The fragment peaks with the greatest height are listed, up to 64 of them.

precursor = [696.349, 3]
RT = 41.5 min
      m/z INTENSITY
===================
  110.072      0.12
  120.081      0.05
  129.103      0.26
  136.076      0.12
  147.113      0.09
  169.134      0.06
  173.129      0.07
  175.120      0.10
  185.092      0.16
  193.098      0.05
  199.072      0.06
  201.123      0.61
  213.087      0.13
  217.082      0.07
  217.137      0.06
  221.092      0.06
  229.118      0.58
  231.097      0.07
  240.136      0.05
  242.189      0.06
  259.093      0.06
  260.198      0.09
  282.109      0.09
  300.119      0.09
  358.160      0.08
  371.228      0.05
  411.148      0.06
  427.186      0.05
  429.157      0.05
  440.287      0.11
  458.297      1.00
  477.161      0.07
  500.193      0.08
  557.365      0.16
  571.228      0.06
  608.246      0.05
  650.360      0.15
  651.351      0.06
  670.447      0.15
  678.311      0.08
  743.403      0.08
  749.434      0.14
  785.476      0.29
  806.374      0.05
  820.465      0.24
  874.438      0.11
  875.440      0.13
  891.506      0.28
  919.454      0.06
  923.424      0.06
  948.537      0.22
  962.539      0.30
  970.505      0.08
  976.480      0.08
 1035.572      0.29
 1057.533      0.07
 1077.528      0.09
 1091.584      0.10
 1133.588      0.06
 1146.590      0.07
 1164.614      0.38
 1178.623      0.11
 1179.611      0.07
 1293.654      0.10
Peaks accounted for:
* 147.113 = y1
* 678.311 = y5
* 806.374 = y6
* 919.454 = y7
* 1133.588 = y9
* 923.424 = y15^2
* 242.189 = b2
* 371.228 = b3
* 129.103 = y1-H2O
* 110.072 = Imm-H
Possible peptides:
  LKEADEMHTLLQLEC(cam)EK: 0.90
PTMs: carbamidomethylation on C15
Calculated mass: 2086.0075 Da
Explained intensity: 10%
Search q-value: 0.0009
Source protein: Kinectin 1 (KTN1, A0AAA9SFW6)
Measured neutral mass: 2086.025 Da
Further peaks fit a co-eluting peptide: VEESYDLVPTLK (2+), giving b2 229.118, y2 260.198, b3 358.160, y4 458.297, y5 557.365, y6 670.447, y7 785.476, y8 948.537, y9 1035.572, y10 1164.614, y11 1293.654

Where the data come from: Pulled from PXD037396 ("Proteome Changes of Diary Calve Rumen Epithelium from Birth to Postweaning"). The sample was sourced from Bos taurus. Experimental condition: strain: Holstein; material: rumen epithelium. The peptides result from digestion with trypsin. Precursors were fragmented using HCD; instrument: Q Exactive HF.